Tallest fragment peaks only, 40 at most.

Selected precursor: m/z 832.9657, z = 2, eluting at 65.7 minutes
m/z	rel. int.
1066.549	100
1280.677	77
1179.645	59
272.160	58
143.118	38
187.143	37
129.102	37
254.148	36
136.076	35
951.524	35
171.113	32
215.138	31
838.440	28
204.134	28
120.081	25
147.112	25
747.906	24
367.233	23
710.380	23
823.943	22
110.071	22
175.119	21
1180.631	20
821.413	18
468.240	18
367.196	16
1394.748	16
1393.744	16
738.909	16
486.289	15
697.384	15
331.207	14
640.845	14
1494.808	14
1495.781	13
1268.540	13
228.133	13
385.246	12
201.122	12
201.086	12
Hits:
1. AVTLTLDIQK(gg)TYGK (99%)
PTMs: a diglycine remnant of ubiquitin on K10 | Chemical formula: C74H125N19O24 | Theoretical neutral mass: 1663.9145 Da | Error: +1.4 ppm | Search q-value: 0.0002 | Observed mass: 1663.917 Da
What each peak is: y1 147.112; y2 204.134; y3 367.196; y4 468.240; y5 710.380; y6 838.440; y7 951.524; y8 1066.549; y9 1179.645; y10 1280.677; y10^2+ 640.845; y11 1393.744; y11^2+ 697.384; y12 1494.808; y12^2+ 747.906; b2 171.113; b3 272.160; b4 385.246; b5 486.289; y1-H2O 129.102; y6-NH3 821.413; y12-H2O^2+ 738.909; b3-H2O 254.148; b4-H2O 367.233; a2 143.118; internal TL-CO 187.143; internal VT 201.122; internal TL 215.138; immonium Y 136.076; y11 13C 1394.748

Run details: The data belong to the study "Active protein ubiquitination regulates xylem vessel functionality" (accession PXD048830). Sample origin: Arabidopsis thaliana. Sample conditions: material: seedling; treatment: dexamethasone (DEX); dose: 10 uM; time: 6 h; medium: Murashige and Skoog medium; extract: ubiquitin remnant (K-ε-GG) peptide immunoprecipitation. Digestion: trypsin. How were the spectra acquired? On Q Exactive Plus, using HCD.